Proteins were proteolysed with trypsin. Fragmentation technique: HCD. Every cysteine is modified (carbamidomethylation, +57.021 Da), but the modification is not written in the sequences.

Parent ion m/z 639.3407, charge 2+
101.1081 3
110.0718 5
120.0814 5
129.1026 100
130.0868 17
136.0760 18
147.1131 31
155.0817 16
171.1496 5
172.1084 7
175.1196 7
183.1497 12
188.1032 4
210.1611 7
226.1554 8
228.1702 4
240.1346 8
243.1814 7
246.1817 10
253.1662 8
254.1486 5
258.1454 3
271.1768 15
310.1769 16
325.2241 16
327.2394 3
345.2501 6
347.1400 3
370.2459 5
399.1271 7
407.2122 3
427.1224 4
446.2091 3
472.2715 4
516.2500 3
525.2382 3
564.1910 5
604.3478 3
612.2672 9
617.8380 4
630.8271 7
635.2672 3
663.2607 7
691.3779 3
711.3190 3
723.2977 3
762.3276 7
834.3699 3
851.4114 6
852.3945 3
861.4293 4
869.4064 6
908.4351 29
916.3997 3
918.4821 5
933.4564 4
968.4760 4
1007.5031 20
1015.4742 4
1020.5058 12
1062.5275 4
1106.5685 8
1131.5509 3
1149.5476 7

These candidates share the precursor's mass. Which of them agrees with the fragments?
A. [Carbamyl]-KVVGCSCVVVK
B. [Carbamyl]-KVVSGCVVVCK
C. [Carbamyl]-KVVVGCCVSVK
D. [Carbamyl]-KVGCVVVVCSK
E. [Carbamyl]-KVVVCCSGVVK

Candidate A: [Carbamyl]-KVVGCSCVVVK. Looking at matched b and y ions, we get 12 for A, 9 for B, 9 for C, 7 for D and 10 for E.

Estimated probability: 0.99
Identified fragments: y1-H2O 129.1026 | y1 147.1131 | y8 908.4351 | y9 1007.5031 | y1-NH3 130.0868 | b2 271.1768 | y2 246.1817 | b2-H2O 253.1662 | y10 1106.5685 | a2 243.1814 | parent-NH3++ 630.8271 | b1 172.1084 | y3 345.2501 | y7 851.4114 | b2-NH3 254.1486 | b3 370.2459 | y2-H2O 228.1702 | b9-NH3 1015.4742 | y6 691.3779 | b8-NH3 916.3997 | imm. K 101.1081 | internal-SCV 347.1400 | y5 604.3478 | y3-H2O 327.2394 | y8-NH3++ 446.2091